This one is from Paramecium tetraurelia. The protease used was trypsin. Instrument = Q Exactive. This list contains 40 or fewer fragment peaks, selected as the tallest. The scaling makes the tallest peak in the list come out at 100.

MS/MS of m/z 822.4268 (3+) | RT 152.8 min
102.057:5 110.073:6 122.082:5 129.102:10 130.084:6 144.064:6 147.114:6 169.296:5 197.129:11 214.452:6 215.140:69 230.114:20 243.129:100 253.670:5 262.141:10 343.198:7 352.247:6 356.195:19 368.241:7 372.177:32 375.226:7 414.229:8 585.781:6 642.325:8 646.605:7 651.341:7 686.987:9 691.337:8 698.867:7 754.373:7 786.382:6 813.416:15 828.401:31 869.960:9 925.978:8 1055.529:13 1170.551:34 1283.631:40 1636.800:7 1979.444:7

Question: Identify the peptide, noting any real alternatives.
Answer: LEELNQLTQILDNIHNAMLDK
Conf.: firm, 99%
Close rivals: none close

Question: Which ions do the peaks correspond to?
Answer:
| m/z | ion |
|---|---|
| 110.073 | imm H |
| 129.102 | y1-H2O |
| 130.084 | y1-NH3 |
| 147.114 | y1 |
| 215.140 | a2 |
| 230.114 | internal-TQ |
| 262.141 | y2 |
| 343.198 | internal-QLT |
| 356.195 | internal-LNQ |
| 372.177 | b3 |
| 375.226 | y3 |
| 585.781 | y10^2 |
| 642.325 | y11^2 |
| 691.337 | y6 |
| 698.867 | y12^2 |
| 754.373 | y13-NH3^2 |
| 813.416 | y14^2 |
| 828.401 | y7 |
| 869.960 | y15^2 |
| 1055.529 | y9 |
| 1170.551 | y10 |
| 1283.631 | y11 |

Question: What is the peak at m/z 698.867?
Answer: m/z 698.867 = y12^2; the last 12 residues (ILDNIHNAMLDK), charge 2+.

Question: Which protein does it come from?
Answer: proline--tRNA ligase (GSPATT00000999001, A0CKG8), residues 576 to 596.

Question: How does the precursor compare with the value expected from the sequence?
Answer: The calculated m/z is 822.4283, so the error is -1.9 ppm.

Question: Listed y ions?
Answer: y1, y2, y3, y6, y7, y9, y10, y11, y12, y14 and y15.